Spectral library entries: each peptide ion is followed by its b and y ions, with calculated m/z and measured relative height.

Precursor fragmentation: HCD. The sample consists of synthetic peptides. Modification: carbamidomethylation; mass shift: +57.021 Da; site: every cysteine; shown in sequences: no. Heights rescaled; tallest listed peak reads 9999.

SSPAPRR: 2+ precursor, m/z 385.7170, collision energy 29
BEGIN PEAKS
175.071 709 [b2]
175.119 4650 [y1]
298.685 9999 [y5 2+]
342.201 2365 [y6 2+]
428.273 1599 [y3]
596.363 2588 [y5]
END PEAKS

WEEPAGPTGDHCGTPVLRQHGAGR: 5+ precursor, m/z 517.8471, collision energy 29
BEGIN PEAKS
175.119 466 [y1]
316.129 3791 [b2]
360.199 734 [y4]
364.212 1787 [y10 3+]
445.172 2179 [b3]
447.754 1252 [y8 2+]
497.289 1105 [y9 2+]
515.932 1677 [y14 3+]
545.815 6962 [y10 2+]
554.274 1008 [y15 3+]
573.281 3391 [y16 3+]
606.964 4355 [y17 3+]
624.850 3156 [y12 2+]
639.315 8705 [y18 3+]
658.322 9999 [y19 3+]
682.001 5239 [y20 3+]
704.865 2842 [y13 2+]
714.352 2256 [y21 3+]
773.394 980 [y14 2+]
909.942 491 [y17 2+]
END PEAKS

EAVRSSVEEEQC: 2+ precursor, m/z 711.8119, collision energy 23
BEGIN PEAKS
179.048 9999 [y1]
201.087 504 [b2]
300.155 160 [b3]
307.107 4514 [y2]
429.719 111 [b8 2+]
436.150 1214 [y3]
456.257 1108 [b4]
494.241 857 [b9 2+]
543.289 285 [b5]
558.762 2054 [b10 2+]
565.192 1269 [y4]
611.772 126 [y10 2+]
622.791 1312 [b11 2+]
630.321 707 [b6]
694.235 1277 [y5]
729.389 5117 [b7]
793.303 310 [y6]
858.432 5214 [b8]
880.335 113 [y7]
967.367 419 [y8]
987.474 5966 [b9]
1116.517 8036 [b10]
1123.468 588 [y9]
1222.537 229 [y10]
1244.575 7958 [b11]
END PEAKS

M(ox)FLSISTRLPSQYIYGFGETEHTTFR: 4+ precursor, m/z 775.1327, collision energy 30
BEGIN PEAKS
175.119 2954 [y1]
295.111 9999 [b2]
331.174 710 [y5 2+]
408.195 9804 [b3]
423.235 1008 [y3]
446.220 1412 [y7 2+]
476.750 525 [b8 2+]
495.227 919 [b4]
524.283 2285 [y4]
539.252 1965 [y9 2+]
612.786 3447 [y10 2+]
641.297 5029 [y11 2+]
661.342 3581 [y5]
689.363 795 [b12 2+]
722.828 5751 [y12 2+]
779.370 1780 [y13 2+]
790.384 2159 [y6]
827.437 2352 [b14 2+]
830.740 2715 [y21 3+]
860.902 1654 [y14 2+]
868.434 1861 [y22 3+]
891.432 4065 [y7]
892.432 2242 [b23 3+]
897.445 5082 [y23 3+]
935.140 1930 [y24 3+]
952.492 734 [b8]
1016.974 854 [y17 2+]
1020.474 3005 [y8]
1077.496 7865 [y9]
1224.564 1806 [y10]
1281.586 5888 [y11]
1444.649 3911 [y12]
END PEAKS

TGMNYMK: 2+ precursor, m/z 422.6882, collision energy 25
BEGIN PEAKS
147.113 2132 [y1]
159.076 3261 [b2]
278.153 1521 [y2]
290.117 248 [b3]
343.654 532 [y5 2+]
372.164 247 [y6 2+]
404.160 290 [b4]
441.217 1330 [y3]
555.260 4394 [y4]
567.223 405 [b5]
686.300 6259 [y5]
698.264 94 [b6]
743.321 9999 [y6]
END PEAKS

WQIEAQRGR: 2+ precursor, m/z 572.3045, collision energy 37
BEGIN PEAKS
175.119 3252 [y1]
232.140 3037 [y2]
258.654 295 [y4 2+]
294.172 4624 [y5 2+]
315.145 9999 [b2]
358.694 1125 [y6 2+]
388.242 615 [y3]
415.236 2971 [y7 2+]
428.229 1098 [b3]
479.265 6161 [y8 2+]
485.249 583 [b8 2+]
516.300 685 [y4]
557.272 519 [b4]
587.337 2927 [y5]
716.380 3386 [y6]
829.464 6069 [y7]
912.469 674 [b7]
957.522 1606 [y8]
969.490 701 [b8]
END PEAKS

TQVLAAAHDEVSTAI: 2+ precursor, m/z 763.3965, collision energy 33
BEGIN PEAKS
132.102 1238 [y1]
203.139 2585 [y2]
230.114 9999 [b2]
304.187 274 [y3]
329.182 4470 [b3]
391.219 256 [y4]
442.266 793 [b4]
513.303 377 [b5]
518.757 2013 [b10 2+]
568.291 710 [b11 2+]
584.340 377 [b6]
611.807 144 [b12 2+]
655.377 362 [b7]
792.436 581 [b8]
871.416 234 [y8]
907.463 970 [b9]
1036.506 2739 [b10]
1084.527 641 [y11]
1135.574 2020 [b11]
1197.611 574 [y12]
1222.606 669 [b12]
1296.679 564 [y13]
1323.654 198 [b13]
END PEAKS

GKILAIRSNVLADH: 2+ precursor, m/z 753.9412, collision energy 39
BEGIN PEAKS
156.077 9999 [y1]
186.124 3632 [b2]
271.104 3376 [y2]
299.208 1673 [b3]
342.141 1402 [y3]
412.292 450 [b4]
455.225 648 [y4]
477.298 135 [b9 2+]
483.329 608 [b5]
526.832 134 [b10 2+]
554.293 124 [y5]
661.383 92 [y12 2+]
752.514 315 [b7]
839.546 414 [b8]
911.469 149 [y8]
953.589 783 [b9]
1052.657 667 [b10]
1095.591 556 [y10]
1165.742 508 [b11]
1236.779 470 [b12]
1321.759 219 [y12]
1351.806 2148 [b13]
END PEAKS

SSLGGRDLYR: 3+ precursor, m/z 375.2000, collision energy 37
BEGIN PEAKS
175.071 2295 [b2]
175.119 8588 [y1]
338.182 2165 [y2]
361.701 144 [y5 2+]
390.212 723 [y6 2+]
418.722 9999 [y7 2+]
451.266 5390 [y3]
475.264 5346 [y8 2+]
518.780 2148 [y9 2+]
566.293 4423 [y4]
836.437 77 [y7]
END PEAKS

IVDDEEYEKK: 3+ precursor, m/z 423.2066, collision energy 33
BEGIN PEAKS
138.108 184 [y2 2+]
147.113 4135 [y1]
213.160 2846 [b2]
275.208 9999 [y2]
284.160 681 [y4 2+]
328.187 279 [b3]
348.682 194 [y5 2+]
404.250 2885 [y3]
413.203 1311 [y6 2+]
443.214 444 [b4]
470.717 3574 [y7 2+]
528.230 5937 [y8 2+]
567.314 6508 [y4]
572.256 106 [b5]
577.764 2151 [y9 2+]
696.356 4785 [y5]
701.299 42 [b6]
825.399 3889 [y6]
940.426 4152 [y7]
1055.453 5561 [y8]
END PEAKS

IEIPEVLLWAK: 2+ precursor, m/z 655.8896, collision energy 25
BEGIN PEAKS
147.113 76 [y1]
218.150 166 [y2]
243.134 9999 [b2]
356.218 2048 [b3]
404.229 316 [y3]
453.271 42 [b4]
478.284 4235 [y8 2+]
517.313 240 [y4]
534.826 2514 [y9 2+]
582.313 23 [b5]
599.348 19 [y10 2+]
630.397 252 [y5]
681.382 87 [b6]
729.466 266 [y6]
794.466 78 [b7]
858.508 296 [y7]
907.550 35 [b8]
955.561 8481 [y8]
1068.645 1345 [y9]
1093.629 21 [b9]
1164.666 8 [b10]
1197.688 242 [y10]
END PEAKS